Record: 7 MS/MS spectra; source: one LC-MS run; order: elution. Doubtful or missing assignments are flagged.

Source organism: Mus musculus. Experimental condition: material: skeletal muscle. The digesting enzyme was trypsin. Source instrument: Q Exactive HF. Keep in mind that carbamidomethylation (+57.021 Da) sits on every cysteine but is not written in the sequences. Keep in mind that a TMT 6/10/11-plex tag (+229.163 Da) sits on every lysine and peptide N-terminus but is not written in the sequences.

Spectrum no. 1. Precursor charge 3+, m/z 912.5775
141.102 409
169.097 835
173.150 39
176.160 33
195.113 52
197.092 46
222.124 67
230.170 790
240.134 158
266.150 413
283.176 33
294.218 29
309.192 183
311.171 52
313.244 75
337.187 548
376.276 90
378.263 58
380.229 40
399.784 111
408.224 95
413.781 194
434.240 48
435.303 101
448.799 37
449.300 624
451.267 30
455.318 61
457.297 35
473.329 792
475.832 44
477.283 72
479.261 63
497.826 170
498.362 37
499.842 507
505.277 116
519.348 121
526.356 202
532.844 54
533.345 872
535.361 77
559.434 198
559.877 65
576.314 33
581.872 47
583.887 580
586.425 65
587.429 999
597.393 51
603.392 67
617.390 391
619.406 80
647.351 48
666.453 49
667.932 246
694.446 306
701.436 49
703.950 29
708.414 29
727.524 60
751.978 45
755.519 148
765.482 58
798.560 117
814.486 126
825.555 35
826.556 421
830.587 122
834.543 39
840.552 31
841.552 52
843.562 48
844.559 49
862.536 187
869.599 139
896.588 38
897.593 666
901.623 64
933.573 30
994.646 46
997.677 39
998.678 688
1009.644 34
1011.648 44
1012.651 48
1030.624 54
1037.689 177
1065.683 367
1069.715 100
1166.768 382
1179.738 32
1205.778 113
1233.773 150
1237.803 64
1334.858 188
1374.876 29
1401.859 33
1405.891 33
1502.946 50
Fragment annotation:
b1	587.429
b7++	533.345
int. PA	169.097
y2	473.329
whole tag	230.170
y5	998.678
b5	897.593
b5++	449.300
y7++	583.887
int. APAP	337.187
y5++	499.842
b4	826.556
int. PAP	266.150
int. PA-CO	141.102
b9++	617.390
y7	1166.768
b7	1065.683
int. PAPAK	694.446
y9++	667.932
int. PAK	526.356
a1	559.434
b4++	413.781
y9	1334.858
a7	1037.689
b6++	497.826
int. PAA	240.134
b9	1233.773
b3	755.519
a5	869.599
y3	830.587
a4	798.560
int. PAPAPA	505.277
a9	1205.778
y6	1069.715
int. PAAAP	408.224
y1	376.276
y8++	619.406
y6++	535.361
y4	901.623
y8	1237.803
int. PAAAPA	479.261
y2-H2O	455.318
a3	727.524
b3++	378.263
int. PAAA	311.171
int. APAK	597.393
y11	1502.946
b11++	701.436
int. PAPAP	434.240
b8++	581.872
b6	994.646
y11++	751.978
b11	1401.859
y10	1405.891
b1++	294.218
Match: KPAAAPAPAPAPAPAPAKPK
How sure: 99%
PTMs: only the fixed ones; Error: +2.7 ppm

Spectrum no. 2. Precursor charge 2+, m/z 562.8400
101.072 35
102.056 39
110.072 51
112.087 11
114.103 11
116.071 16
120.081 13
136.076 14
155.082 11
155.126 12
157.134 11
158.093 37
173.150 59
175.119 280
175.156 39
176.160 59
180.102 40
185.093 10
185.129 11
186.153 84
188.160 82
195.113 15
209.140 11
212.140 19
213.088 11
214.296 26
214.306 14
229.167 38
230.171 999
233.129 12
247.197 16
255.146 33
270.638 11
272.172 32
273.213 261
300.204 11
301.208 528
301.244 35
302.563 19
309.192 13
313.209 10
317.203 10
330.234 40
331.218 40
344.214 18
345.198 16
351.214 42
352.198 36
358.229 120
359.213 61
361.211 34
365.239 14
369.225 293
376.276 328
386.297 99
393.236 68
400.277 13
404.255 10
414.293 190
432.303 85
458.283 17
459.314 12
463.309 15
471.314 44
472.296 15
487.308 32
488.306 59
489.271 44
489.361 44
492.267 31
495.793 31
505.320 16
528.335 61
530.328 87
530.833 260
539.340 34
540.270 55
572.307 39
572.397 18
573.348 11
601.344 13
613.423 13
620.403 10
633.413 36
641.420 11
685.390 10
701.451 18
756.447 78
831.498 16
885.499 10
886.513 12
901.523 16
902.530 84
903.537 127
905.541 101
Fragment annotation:
whole tag	230.171
y3	369.225
y1	175.119
b1	358.229
b5	756.447
b3	528.335
b2	471.314
y3-H2O	351.214
a1	330.234
y1-NH3	158.093
y3-NH3	352.198
imm. Q	101.072
y2-NH3	255.146
y2	272.172
a4	613.423
b4	641.420
imm. R-NH3	112.087
Match: QIGIDPPR
How sure: 90%
PTMs: only the fixed ones; Error: +9.1 ppm

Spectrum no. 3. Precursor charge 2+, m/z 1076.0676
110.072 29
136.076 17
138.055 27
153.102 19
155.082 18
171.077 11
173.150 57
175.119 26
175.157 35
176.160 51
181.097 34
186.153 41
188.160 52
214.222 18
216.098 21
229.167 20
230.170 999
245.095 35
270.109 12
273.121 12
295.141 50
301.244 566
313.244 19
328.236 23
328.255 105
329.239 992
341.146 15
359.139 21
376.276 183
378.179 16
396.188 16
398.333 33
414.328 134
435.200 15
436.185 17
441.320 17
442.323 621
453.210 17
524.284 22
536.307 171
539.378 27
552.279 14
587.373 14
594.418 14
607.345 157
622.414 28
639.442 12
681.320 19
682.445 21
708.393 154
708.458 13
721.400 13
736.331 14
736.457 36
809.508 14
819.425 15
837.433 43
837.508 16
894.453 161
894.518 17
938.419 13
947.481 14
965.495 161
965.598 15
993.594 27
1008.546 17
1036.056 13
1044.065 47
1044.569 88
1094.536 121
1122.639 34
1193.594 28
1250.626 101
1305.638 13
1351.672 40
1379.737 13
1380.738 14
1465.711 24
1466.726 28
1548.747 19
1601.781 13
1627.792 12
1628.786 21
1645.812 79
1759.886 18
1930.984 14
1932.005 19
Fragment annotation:
whole tag	230.170
b1	329.239
b2	442.323
a1	301.244
y1	376.276
y2	536.307
y7	965.495
y6	894.453
y3	607.345
y4	708.393
a2	414.328
y8	1094.536
y10	1250.626
prec-CH4SO++ 13C	1044.569
y14-CH4SO	1645.812
prec-CH4SO++	1044.065
y5	837.433
y11	1351.672
b5-CH4SO	736.457
int. PM(ox)	245.095
b9-CH4SO	1122.639
y12 13C	1466.726
b4-CH4SO	622.414
y9	1193.594
b3	539.378
b8-CH4SO	993.594
y12	1465.711
int. NT	216.098
int. PM(ox)N	359.139
y13-CH4SO	1548.747
b6-CH4SO	837.508
y5-H2O	819.425
y7-H2O	947.481
b12-CH4SO 13C	1380.738
b12-CH4SO	1379.737
int. NTG	273.121
Match: VLPM(ox)NTGVEAGETACK
How sure: 99%
PTMs: oxidation on M4; Error: +4.1 ppm

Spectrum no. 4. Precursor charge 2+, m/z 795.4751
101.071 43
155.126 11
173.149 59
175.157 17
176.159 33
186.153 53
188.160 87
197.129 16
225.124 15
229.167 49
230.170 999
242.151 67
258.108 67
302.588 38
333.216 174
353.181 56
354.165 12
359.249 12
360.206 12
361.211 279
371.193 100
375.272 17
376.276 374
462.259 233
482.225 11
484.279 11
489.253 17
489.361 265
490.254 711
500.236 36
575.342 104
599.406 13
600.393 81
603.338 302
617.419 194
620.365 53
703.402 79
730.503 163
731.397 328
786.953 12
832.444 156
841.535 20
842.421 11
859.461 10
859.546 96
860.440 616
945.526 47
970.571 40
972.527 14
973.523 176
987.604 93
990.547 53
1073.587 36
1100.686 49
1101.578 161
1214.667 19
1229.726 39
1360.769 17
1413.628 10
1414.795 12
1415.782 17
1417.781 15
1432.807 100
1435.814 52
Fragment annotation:
whole tag	230.170
b2	490.254
b5	860.440
y1	376.276
b4	731.397
b3	603.338
b1	361.211
y2	489.361
a2	462.259
y3	617.419
b6	973.523
a1	333.216
y4	730.503
b7	1101.578
a5	832.444
a3	575.342
int. ELQ	371.193
y5	859.546
y6	987.604
y3-NH3	600.393
a4	703.402
int. QE	258.108
int. LQ	242.151
int. ELQ-H2O	353.181
y7	1100.686
a6	945.526
imm. Q	101.071
y6-NH3	970.571
y8	1229.726
a7	1073.587
int. ELQE	500.236
y5-H2O	841.535
b8	1214.667
y3-H2O	599.406
y1-NH3	359.249
prec-NH3++	786.953
b5-H2O	842.421
int. LQEI	484.279
Match: MELQEIQLK
How sure: 50%
Lower-ranked matches: MEIQEIQLK (prob. 50%)
Leucine and isoleucine cannot be told apart here.

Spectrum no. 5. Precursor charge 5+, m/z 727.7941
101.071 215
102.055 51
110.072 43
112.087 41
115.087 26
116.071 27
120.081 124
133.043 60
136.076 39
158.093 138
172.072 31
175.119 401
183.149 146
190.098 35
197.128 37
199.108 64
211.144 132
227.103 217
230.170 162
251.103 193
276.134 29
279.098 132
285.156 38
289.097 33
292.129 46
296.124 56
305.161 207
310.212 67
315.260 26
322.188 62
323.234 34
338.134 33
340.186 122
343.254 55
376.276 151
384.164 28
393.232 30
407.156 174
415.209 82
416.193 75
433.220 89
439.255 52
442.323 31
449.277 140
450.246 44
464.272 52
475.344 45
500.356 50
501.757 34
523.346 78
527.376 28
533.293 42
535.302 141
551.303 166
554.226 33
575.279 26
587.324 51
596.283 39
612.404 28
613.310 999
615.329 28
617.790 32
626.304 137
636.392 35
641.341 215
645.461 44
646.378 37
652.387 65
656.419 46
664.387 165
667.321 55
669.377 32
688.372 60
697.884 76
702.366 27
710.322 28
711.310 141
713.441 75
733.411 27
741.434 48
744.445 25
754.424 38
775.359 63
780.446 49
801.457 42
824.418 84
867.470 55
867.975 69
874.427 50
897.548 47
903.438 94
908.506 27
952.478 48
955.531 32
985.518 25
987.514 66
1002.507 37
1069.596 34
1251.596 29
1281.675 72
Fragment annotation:
y1	175.119
imm. Q	101.071
y9++	641.341
b3	551.303
b4	664.387
whole tag	230.170
y7++	535.302
y5++	449.277
y1-NH3	158.093
int. PEI	340.186
b5	824.418
y10++	697.884
y9	1281.675
y13++ 13C	867.975
int. IVP	310.212
imm. C(cam)	133.043
y13++	867.470
b2	464.272
int. PIVE	439.255
imm. E	102.055
b6	952.478
y5	897.548
y3	645.461
imm. H	110.072
b3-H2O	533.293
imm. R-NH3	112.087
imm. Y	136.076
int. NGI	285.156
y11++	754.424
b4-H2O	646.378
a4	636.392
y3++	323.234
y7	1069.596
b1	393.232
b9	1251.596
Match: YASICQQNGIVPIVEPEILPDGDHDLKR
How sure: 99%
PTMs: only the fixed ones; Error: +3.0 ppm
Probable second peptide in the scan: LEDTLWAGLTDQHVK [z=3] - y1 376.276, y2 475.344, b3 587.324, y3 612.404, b4 688.372, b5 801.457

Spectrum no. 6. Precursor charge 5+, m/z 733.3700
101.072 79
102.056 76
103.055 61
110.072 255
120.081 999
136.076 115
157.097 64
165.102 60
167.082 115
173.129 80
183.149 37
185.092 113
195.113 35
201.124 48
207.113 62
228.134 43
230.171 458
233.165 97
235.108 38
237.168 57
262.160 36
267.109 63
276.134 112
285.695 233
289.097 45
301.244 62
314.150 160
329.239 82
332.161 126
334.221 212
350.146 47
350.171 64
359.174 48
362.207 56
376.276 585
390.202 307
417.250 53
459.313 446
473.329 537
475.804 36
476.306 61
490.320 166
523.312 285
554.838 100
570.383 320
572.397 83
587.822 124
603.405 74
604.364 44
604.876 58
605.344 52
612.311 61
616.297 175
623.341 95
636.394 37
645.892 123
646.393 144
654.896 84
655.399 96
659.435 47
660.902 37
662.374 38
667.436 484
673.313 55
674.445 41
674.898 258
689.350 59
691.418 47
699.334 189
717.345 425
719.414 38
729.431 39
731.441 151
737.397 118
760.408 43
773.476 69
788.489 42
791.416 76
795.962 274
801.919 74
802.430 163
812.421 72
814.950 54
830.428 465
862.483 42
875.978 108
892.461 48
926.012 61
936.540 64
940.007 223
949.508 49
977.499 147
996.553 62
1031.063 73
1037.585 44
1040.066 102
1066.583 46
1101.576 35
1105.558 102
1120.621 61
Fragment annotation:
imm. F	120.081
y1	376.276
b5	830.428
whole tag	230.171
y2-CH4SO	459.313
b4	717.345
b1	390.202
y2	523.312
imm. H	110.072
b4-H2O	699.334
b3	616.297
a5	802.430
int. PSF-H2O	314.150
b6	977.499
int. PSF	332.161
imm. Y	136.076
b7	1105.558
y3-CH4SO	572.397
imm. Q	101.072
y11++	791.416
imm. E	102.056
b5-H2O	812.421
y5-CH4SO	773.476
y6-CH4SO	936.540
a4	689.350
a1	362.207
a6	949.508
y7-CH4SO	1037.585
y3	636.394
y2++	262.160
y7	1101.576
Match: CPETLFQPSFIGMESAGIHETTYNSIM(ox)K
How sure: 90%
PTMs: oxidation on M27; Error: +7.2 ppm
Probable second peptide in the scan: VFEGETVKLECQISAIPPPK [z=4] - y2 473.329, b2 476.306, y3 570.383, b4 662.374, y4 667.436, b6 892.461

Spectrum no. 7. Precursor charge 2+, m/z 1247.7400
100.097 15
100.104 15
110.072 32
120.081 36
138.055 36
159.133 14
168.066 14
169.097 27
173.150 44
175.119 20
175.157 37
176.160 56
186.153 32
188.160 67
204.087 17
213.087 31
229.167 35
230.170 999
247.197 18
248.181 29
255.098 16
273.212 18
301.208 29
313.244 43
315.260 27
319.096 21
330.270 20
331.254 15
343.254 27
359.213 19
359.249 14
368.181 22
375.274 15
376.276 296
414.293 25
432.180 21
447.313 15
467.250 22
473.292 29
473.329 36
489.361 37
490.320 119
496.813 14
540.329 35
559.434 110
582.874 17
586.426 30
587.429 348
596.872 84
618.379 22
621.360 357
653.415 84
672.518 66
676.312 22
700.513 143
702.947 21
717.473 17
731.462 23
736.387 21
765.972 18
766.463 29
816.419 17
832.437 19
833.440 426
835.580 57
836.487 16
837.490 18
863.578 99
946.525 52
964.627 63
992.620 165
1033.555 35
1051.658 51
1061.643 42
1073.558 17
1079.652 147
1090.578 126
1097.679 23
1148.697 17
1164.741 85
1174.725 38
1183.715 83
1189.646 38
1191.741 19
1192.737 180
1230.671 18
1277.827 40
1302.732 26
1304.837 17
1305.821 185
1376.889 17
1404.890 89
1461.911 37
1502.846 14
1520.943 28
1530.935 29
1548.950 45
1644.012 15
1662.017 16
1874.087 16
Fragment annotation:
whole tag	230.170
y5	833.440
y3	621.360
b1	587.429
y1	376.276
b7	1305.821
b6	1192.737
b4	992.620
b5	1079.652
b2	700.513
y8	1090.578
y2	490.320
a1	559.434
b3	863.578
b8	1404.890
a6	1164.741
a2	672.518
a4	964.627
a3	835.580
y6	946.525
a5	1051.658
b10	1548.950
b5-H2O	1061.643
a7	1277.827
y9	1189.646
b6-H2O	1174.725
b9	1461.911
y7	1033.555
int. PD	213.087
b10-NH3++	766.463
y2-NH3	473.292
b10-H2O	1530.935
a10	1520.943
y10	1302.732
b9++	731.462
b8++	702.947
y4	736.387
b10-H2O++	765.972
y5-NH3	816.419
y8-NH3	1073.558
a8	1376.889
b11	1662.017
b11-H2O	1644.012
y12	1502.846
y1-NH3	359.249
Match: KLYESLLVGSLPDMNK
How sure: 99%
PTMs: only the fixed ones; Error: +6.8 ppm